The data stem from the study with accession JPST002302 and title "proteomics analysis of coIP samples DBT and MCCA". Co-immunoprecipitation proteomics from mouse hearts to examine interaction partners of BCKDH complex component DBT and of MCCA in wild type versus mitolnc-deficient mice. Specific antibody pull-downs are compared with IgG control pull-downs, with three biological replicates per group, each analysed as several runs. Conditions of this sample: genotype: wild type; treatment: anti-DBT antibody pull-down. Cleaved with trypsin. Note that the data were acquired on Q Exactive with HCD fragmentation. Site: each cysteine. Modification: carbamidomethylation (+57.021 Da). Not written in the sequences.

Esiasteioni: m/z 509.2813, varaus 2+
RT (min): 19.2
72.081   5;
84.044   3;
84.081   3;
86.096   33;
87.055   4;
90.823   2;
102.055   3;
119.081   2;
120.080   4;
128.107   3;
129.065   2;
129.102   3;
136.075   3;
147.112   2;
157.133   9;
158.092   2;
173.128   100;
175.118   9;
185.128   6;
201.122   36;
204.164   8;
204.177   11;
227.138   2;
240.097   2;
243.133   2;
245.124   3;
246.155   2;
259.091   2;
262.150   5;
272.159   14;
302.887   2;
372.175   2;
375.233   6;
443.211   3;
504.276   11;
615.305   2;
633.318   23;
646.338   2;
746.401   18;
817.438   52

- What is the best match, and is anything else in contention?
  * SIALEEISR: confident

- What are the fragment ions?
  y1 at 175.118 | y2 at 262.150 | y3 at 375.233 | y4 at 504.276 | y5 at 633.318 | y6 at 746.401 | y7 at 817.438 | b2 at 201.122 | b3 at 272.159 | y1-NH3 at 158.092 | y2-NH3 at 245.124 | y5-H2O at 615.305 | a2 at 173.128 | int(IA-CO) at 157.133 | int(IA) at 185.128 | int(LE) at 243.133 | int(EE) at 259.091 | int(LEE) at 372.175 | int(ALEE) at 443.211 | E-H2O immonium at 84.044 | L/I immonium at 86.096 | E immonium at 102.055

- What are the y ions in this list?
  y1, y2, y3, y4, y5, y6 and y7.

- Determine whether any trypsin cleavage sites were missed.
  Missed sites: 0.

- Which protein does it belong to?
  Short-chain specific acyl-CoA dehydrogenase, mitochondrial (Acads, Q07417), residues 99 to 107.

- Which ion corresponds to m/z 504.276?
  The ion observed at m/z 504.276 is y4. It represents the last 4 residues (EISR), charge 1+.